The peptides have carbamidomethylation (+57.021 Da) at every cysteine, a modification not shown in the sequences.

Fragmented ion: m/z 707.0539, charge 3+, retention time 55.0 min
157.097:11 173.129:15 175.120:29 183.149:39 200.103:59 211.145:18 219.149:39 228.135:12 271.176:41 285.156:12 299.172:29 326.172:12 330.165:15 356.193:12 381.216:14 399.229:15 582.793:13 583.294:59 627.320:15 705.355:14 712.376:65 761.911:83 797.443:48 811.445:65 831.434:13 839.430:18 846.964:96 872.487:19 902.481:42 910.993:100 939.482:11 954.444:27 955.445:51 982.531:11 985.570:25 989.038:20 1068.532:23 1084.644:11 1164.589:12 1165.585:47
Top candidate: AAGVQAVVGIAQAADFATFRR - 99%
Formula: C94H151N29O27
Precursor error: +3.0 ppm
Matched intensity: 69%
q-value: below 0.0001
Source protein: ABC transporter substrate-binding protein (FRAAL1144, Q0RRL1)
Residues: 218-238
Observed mass: 2118.140 Da
Explained peaks:
157.097	internal-GV
175.120	y(1)
200.103	b(3)
228.135	internal-VQ
271.176	a(4)
285.156	internal-GVQ
299.172	b(4)
356.193	internal-AGVQ
399.229	y(6)^2+
583.294	y(10)-NH3^2+
627.320	y(11)^2+
712.376	y(13)^2+
761.911	y(14)^2+
797.443	y(6)
811.445	y(15)^2+
846.964	y(16)^2+
902.481	y(17)-NH3^2+
910.993	y(17)^2+
989.038	y(19)^2+
1164.589	y(10)-H2O
1165.585	y(10)-NH3
Probable co-eluting peptide: TDIVIQEIVIDR (2+, m/z 707.40): b(3) 330.165, y(7) 872.487, y(8) 985.570, y(9) 1084.644

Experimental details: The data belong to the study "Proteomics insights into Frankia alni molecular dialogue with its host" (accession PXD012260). Sample origin: Frankia alni ACN14a. Sample conditions: strain: ACN14a. Proteins were proteolysed with trypsin. Analysis was carried out on Q Exactive.